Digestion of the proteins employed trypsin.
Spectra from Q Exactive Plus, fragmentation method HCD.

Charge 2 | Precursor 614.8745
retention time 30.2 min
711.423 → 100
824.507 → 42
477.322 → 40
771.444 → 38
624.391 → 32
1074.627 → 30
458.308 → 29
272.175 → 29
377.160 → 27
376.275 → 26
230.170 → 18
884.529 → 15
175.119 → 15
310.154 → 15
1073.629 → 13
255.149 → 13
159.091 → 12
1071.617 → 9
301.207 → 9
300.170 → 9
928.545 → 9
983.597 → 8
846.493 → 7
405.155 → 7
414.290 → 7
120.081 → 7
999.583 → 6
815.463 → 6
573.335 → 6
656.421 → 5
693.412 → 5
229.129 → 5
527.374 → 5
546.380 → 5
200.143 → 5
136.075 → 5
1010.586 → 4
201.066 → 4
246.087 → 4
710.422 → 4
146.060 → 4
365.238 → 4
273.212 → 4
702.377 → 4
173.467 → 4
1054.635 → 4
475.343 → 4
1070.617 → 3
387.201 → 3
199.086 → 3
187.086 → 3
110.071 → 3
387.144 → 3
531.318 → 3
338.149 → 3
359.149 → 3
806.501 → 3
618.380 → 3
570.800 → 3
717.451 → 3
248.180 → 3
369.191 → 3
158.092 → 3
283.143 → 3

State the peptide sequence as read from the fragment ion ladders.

The precursor's neutral mass is 1227.734 Da, given m/z 614.8745 and charge 2+.

y ladder from the C-terminus, baseline water + proton = 19.018:
y1 175.119: +156.101 = R
y? 458.308: +283.189 = a gap (residues unknown)
y? 573.335: +115.027 = D
y? 702.377: +129.042 = E
y? 815.463: +113.086 = L/I
y? 928.545: +113.082 = L/I
Remainder from the last y ion to MH+: 300.20 = A with the terminal +229.16

b ladder from the N-terminus, baseline proton = 1.007:
b1 301.207: +300.200 = A with the terminal +229.16
b2 414.290: +113.083 = L/I
b3 527.374: +113.084 = L/I
b4 656.421: +129.047 = E
b5 771.444: +115.023 = D
b6 884.529: +113.085 = L/I
b7 983.597: +99.068 = V
b8 1054.635: +71.038 = A
Whole peptide (MH+, less water) minus the last b ion: 156.10 = R

For the matched peptide, (tmt)-ALLEDLVAR, the calculated mass is 1227.739 Da. These steps cannot tell L from I.

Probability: 99%
Peak labels: 158.092 = y1-17 | 175.119 = y1 | 229.129 = y2-17 | 230.170 = intact tag | 273.212 = a1 | 301.207 = b1 | 414.290 = b2 | 458.308 = y4 | 527.374 = b3 | 573.335 = y5 | 656.421 = b4 | 702.377 = y6 | 771.444 = b5 | 815.463 = y7 | 884.529 = b6 | 928.545 = y8 | 983.597 = b7 | 1054.635 = b8